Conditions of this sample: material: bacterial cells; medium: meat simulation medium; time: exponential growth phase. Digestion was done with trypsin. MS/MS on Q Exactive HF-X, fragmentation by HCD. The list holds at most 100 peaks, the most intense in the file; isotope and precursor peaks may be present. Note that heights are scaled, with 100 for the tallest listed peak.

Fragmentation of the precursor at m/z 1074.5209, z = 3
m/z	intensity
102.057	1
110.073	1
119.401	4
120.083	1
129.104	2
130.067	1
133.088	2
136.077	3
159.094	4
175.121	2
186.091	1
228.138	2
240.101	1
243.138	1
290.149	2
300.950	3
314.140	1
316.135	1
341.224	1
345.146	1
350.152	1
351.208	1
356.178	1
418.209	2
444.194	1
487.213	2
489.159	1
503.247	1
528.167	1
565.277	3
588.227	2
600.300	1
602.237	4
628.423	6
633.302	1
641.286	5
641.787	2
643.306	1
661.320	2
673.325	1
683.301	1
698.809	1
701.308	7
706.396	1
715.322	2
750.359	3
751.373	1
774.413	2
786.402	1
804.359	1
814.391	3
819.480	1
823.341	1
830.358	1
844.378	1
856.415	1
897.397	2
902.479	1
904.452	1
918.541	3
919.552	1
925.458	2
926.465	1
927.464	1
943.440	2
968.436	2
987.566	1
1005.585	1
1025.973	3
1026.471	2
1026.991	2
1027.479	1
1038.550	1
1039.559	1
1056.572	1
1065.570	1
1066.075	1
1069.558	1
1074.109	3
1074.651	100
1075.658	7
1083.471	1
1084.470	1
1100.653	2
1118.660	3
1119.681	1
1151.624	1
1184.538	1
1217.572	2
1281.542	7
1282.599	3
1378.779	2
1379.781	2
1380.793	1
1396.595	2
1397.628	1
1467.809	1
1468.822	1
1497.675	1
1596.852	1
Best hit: KLTYAELVSIYWEQTDPTDAM(+15.99)GQFQDR (0.99)
Modifications: oxidation on M21; Precursor error: +12.0 ppm; Matched intensity: 21%; Cleavages seen: 16 of 26; Neutral mass: 3220.541 Da; Stretches of unproven order: K1-L7, Y11-W12, Q14-T15, P17-T18, G22-Q23
Annotation:
| m/z | ion |
|---|---|
| 641.286 | y11(2+) |
| 159.094 | imm(W) |
| 918.541 | b8 |
| 750.359 | y6 |
| 565.277 | y4 |
| 136.077 | imm(Y) |
| 1118.660 | b10 |
| 968.436 | y8 |
| 641.787 | y11(2+) M+1 |
| 1396.595 | y12 |
| 1217.572 | y11-CH4SO |
| 175.121 | y1 |
| 897.397 | y7 |
| 1100.653 | b10-H2O |
| 290.149 | y2 |
| 418.209 | y3 |
| 919.552 | b8 M+1 |
| 1467.809 | b12 |
| 819.480 | b7 |
| 1083.471 | y9 |
| 444.194 | internal WEQ |
| 987.566 | b9-H2O |
| 1005.585 | b9 |
| 120.083 | imm(F) |
| 345.146 | internal QTD |
| 1084.470 | y9 M+1 |
| 804.359 | y14-H2O(2+) |
| 1468.822 | b12 M+1 |
| 314.140 | internal TDP |
| 698.809 | y12(2+) |
| 102.057 | imm(E) |
| 1596.852 | b13 |